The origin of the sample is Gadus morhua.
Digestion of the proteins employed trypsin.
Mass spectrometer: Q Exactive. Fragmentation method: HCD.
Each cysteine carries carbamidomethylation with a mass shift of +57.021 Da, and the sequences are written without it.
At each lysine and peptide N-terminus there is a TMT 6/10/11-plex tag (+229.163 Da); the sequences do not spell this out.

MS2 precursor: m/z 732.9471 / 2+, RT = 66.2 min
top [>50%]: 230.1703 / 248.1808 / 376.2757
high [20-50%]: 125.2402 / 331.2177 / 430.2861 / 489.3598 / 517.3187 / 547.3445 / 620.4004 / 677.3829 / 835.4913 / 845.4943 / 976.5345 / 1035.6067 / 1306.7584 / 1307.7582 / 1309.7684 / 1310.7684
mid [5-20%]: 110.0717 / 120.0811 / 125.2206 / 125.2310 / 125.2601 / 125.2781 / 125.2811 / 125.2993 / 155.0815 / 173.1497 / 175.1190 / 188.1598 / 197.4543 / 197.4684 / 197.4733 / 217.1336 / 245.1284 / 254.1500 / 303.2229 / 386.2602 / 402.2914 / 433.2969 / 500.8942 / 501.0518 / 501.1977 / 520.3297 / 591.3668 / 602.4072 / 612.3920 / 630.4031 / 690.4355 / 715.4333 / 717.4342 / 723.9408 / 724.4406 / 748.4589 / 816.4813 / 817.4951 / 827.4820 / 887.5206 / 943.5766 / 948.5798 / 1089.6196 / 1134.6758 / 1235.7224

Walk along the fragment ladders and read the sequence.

Taking the precursor at m/z 732.9471 with its charge of 2+, we get a neutral mass of 1463.880 Da.

y-ion ladder, read starting at the C-terminus, from H2O plus a proton (19.018):
y1 376.2757: +357.2579 = K(+229.16)
y2 489.3598: +113.0841 = L/I
y3 620.4004: +131.0406 = M
y4 748.4589: +128.0585 = Q
y5 835.4913: +87.0324 = S
y6 948.5798: +113.0885 = L/I
y7 1035.6067: +87.0269 = S
y8 1134.6758: +99.0691 = V
From the final y ion to the full peptide (MH+): 330.21 = T with the terminal +229.16

b ladder from the N-terminus, baseline proton = 1.007:
b1 331.2177: +330.2104 = T with the terminal +229.16
b2 430.2861: +99.0684 = V
b3 517.3187: +87.0326 = S
b4 630.4031: +113.0844 = L/I
b5 717.4342: +87.0311 = S
b6 845.4943: +128.0601 = Q
b7 976.5345: +131.0402 = M
b8 1089.6196: +113.0851 = L/I
(MH+ - H2O) less the final b ion: 357.26 = K(+229.16)

Record: peptide TVSLSQMLK, matched; mass 1463.879 Da, calculated. Caveat: nothing in these steps tells L from I.

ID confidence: very high, 99%
Fragment matches: 230.1703 (whole tag), 303.2229 (a1), 331.2177 (b1), 376.2757 (y1), 402.2914 (a2), 430.2861 (b2), 489.3598 (y2), 517.3187 (b3), 602.4072 (a4), 612.3920 (b4-H2O), 620.4004 (y3), 630.4031 (b4), 717.4342 (b5), 723.9408 (prec-H2O^2), 724.4406 (prec-NH3^2), 748.4589 (y4), 817.4951 (a6), 827.4820 (b6-H2O), 835.4913 (y5), 845.4943 (b6), 948.5798 (y6), 976.5345 (b7), 1035.6067 (y7), 1089.6196 (b8), 1134.6758 (y8)